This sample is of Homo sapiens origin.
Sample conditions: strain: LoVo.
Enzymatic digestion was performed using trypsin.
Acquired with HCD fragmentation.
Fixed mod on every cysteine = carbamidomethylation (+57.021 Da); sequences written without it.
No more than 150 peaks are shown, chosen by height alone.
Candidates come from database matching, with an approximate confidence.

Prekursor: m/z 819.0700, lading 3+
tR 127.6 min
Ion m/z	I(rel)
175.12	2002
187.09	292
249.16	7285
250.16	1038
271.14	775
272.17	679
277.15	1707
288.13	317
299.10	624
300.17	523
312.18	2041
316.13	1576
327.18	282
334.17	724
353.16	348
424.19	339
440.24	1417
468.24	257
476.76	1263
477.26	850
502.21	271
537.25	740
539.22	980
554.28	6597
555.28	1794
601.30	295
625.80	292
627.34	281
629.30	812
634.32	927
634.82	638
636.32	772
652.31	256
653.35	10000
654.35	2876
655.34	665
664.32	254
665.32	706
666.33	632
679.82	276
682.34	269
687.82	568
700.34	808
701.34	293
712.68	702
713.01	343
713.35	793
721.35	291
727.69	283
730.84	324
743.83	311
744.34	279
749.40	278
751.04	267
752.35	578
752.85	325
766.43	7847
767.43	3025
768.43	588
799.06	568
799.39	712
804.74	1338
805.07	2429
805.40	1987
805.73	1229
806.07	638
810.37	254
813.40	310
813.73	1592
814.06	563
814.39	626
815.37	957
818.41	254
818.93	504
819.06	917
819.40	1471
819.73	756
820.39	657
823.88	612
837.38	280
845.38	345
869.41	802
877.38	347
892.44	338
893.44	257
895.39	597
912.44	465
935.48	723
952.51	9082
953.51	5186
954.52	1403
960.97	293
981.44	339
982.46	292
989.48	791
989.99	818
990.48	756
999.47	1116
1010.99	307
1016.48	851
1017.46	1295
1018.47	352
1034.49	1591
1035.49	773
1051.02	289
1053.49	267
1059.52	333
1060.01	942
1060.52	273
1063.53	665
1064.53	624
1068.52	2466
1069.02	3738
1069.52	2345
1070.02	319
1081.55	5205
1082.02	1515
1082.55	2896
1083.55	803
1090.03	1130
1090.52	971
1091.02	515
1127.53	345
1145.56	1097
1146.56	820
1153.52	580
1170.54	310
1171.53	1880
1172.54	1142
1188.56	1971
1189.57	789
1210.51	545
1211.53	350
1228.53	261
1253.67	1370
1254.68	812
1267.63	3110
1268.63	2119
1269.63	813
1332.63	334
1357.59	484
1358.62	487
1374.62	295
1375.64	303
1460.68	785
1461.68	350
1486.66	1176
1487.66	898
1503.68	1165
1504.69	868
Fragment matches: 175.12 [y1 +R], 312.18 [y2 +H], 440.24 [y3 +Q], 554.28 [y4 +N], 653.35 [y5 +V], 327.18 [y5^2+], 766.43 [y6 +L], 952.51 [y7 +W], 476.76 [y7^2+], 1081.55 [y8 +E], 1267.63 [y9 +W], 634.32 [y9^2+], 1010.99 [y16^2+], 1090.03 [y18^2+ +GT], 277.15 [b2 +YI], 334.17 [b3 +G], 629.30 [b6 +TGH], 700.34 [b7 +A], 815.37 [b8 +D], 1017.46 [b10 +TT], 1188.56 [b11 +K[Carbamyl]], 687.82 [b12^2+ +W], 1503.68 [b13 +E], 752.35 [b13^2+], 845.38 [b14^2+ +W], 537.25 [y4-NH3], 636.32 [y5-NH3], 749.40 [y6-NH3], 935.48 [y7-NH3], 468.24 [y7-NH3^2+], 1063.53 [y8-H2O], 625.80 [y9-NH3^2+], 682.34 [b7-H2O], 1170.54 [b11-H2O], 1171.53 [b11-NH3], 1486.66 [b13-NH3], 743.83 [b13-NH3^2+], 249.16 [a2], 601.30 [a6], 813.40 [prec-NH3^3+], 819.06 [prec^3+], 272.17 [int. WL-CO], 288.13 [int. WE-CO], 300.17 [int. WL], 316.13 [int. WE], 353.16 [int. GTGH], 250.16 [a2 13C], 477.26 [y7^2+ 13C], 555.28 [y4 13C], 634.82 [y9^2+ 13C], 654.35 [y5 13C], 701.34 [b7 13C], 744.34 [b13-NH3^2+ 13C], 752.85 [b13^2+ 13C], 767.43 [y6 13C], 768.43 [y6 13C2], 819.40 [prec^3+ 13C], 819.73 [prec^3+ 13C2], 953.51 [y7 13C], 954.52 [y7 13C2], 1018.47 [b10 13C], 1064.53 [y8-H2O 13C], 1082.55 [y8 13C], 1083.55 [y8 13C2], 1172.54 [b11-NH3 13C], 1189.57 [b11 13C], 1268.63 [y9 13C], 1269.63 [y9 13C2], 1487.66 [b13-NH3 13C], 1504.69 [b13 13C]
Sequence: YIGTGHADTTK[Carbamyl]WEWLVNQHR [high, 95%]
Modifications: carbamylation on K11 | Mass error: +2.1 ppm | Explained intensity: 67% | Backbone bonds with an ion: 16 of 19 | Organism: Homo sapiens | Observed mass: 2454.188 Da